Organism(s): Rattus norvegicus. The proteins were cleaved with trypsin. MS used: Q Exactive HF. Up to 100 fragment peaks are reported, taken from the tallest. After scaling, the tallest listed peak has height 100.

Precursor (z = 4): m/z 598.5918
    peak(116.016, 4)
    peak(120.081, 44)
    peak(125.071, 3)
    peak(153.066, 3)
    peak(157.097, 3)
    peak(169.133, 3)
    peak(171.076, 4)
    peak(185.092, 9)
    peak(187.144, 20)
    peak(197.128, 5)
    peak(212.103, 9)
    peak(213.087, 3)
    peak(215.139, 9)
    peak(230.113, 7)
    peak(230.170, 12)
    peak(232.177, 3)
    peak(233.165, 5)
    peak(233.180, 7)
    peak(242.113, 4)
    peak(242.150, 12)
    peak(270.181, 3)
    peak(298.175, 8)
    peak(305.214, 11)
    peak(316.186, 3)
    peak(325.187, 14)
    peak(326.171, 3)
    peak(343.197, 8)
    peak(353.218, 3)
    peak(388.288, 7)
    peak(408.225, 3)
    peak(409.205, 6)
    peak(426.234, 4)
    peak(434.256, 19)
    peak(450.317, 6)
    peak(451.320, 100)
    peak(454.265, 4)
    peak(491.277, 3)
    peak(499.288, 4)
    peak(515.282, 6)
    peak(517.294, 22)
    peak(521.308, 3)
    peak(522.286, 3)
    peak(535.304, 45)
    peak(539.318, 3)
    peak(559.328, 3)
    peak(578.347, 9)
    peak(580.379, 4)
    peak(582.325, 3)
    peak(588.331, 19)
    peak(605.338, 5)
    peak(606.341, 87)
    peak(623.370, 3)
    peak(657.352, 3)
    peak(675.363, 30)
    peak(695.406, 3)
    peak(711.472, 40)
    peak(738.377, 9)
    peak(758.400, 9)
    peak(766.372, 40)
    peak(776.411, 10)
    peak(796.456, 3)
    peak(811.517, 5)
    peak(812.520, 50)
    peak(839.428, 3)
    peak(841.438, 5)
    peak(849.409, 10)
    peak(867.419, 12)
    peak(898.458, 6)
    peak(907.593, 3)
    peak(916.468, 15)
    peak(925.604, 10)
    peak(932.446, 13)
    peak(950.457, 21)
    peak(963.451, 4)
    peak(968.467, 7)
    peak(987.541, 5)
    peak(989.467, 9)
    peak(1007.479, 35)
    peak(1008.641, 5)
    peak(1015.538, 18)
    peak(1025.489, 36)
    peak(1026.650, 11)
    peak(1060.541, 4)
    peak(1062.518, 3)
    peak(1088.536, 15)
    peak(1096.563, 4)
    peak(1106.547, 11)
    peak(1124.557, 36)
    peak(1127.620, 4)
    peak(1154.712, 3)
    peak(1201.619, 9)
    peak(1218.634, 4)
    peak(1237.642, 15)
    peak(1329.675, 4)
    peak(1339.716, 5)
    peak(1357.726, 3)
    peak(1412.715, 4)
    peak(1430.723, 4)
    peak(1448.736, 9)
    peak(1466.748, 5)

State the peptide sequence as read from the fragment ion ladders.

The precursor m/z of 598.5918 at charge 4+ translates to a neutral mass of 2390.338 Da.

y series, read from the C-terminus, beginning at water plus a proton (19.018):
y1 451.320: +432.302 = K(+304.21)
y3 711.472: +260.152 = perhaps F + L/I (order unknown)
y4 812.520: +101.048 = T
y5 925.604: +113.084 = L/I
y6 1026.650: +101.046 = T
y7 1154.712: +128.062 = Q
MH+ exceeds the last y ion by 1236.63, corresponding to a gap, not read here

b series, read from the N-terminus, starting from a proton (1.007):
b1 434.256: +433.249 = E with the terminal +304.21
b2 535.304: +101.048 = T
b3 606.341: +71.037 = A
b4 766.372: +160.031 = C(+57.02)
b5 867.419: +101.047 = T
b6 968.467: +101.048 = T
b7 1025.489: +57.022 = G
b8 1124.557: +99.068 = V
b9 1237.642: +113.085 = L/I
b11 1466.748: +229.106 = perhaps Q + T (order unknown)

Sequence with mass gaps: [+304.2071]-ETAC[+57.0215]TTGVLQTLT{260.152}K[+304.2071]. L stands for leucine or isoleucine, which have the same mass.

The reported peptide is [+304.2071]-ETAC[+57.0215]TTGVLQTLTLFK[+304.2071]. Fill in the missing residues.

260.152 = LF (calculated 260.152)
The peptide's calculated mass is 2390.338 Da.

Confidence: firm, 99%
Peak labels:
451.320	y1
711.472	y3
812.520	y4
925.604	y5
1026.650	y6
1154.712	y7
434.256	b1
535.304	b2
606.341	b3
766.372	b4
867.419	b5
968.467	b6
1025.489	b7
1124.557	b8
1237.642	b9
1466.748	b11
580.379	y2-18
907.593	y5-18
1008.641	y6-18
517.294	b2-18
588.331	b3-18
849.409	b5-18
950.457	b6-18
1007.479	b7-18
1106.547	b8-18
1448.736	b11-18
578.347	a3
738.377	a4
839.428	a5
1096.563	a8
157.097	internal GV
187.144	internal TL-28
197.128	internal TL-18
212.103	internal QT-18
215.139	internal TL
230.113	internal QT
242.150	internal LQ
270.181	internal GVL
298.175	internal TLT-18
316.186	internal TLT
325.187	internal LQT-18
343.197	internal LQT
120.081	imm. F
305.214	whole tag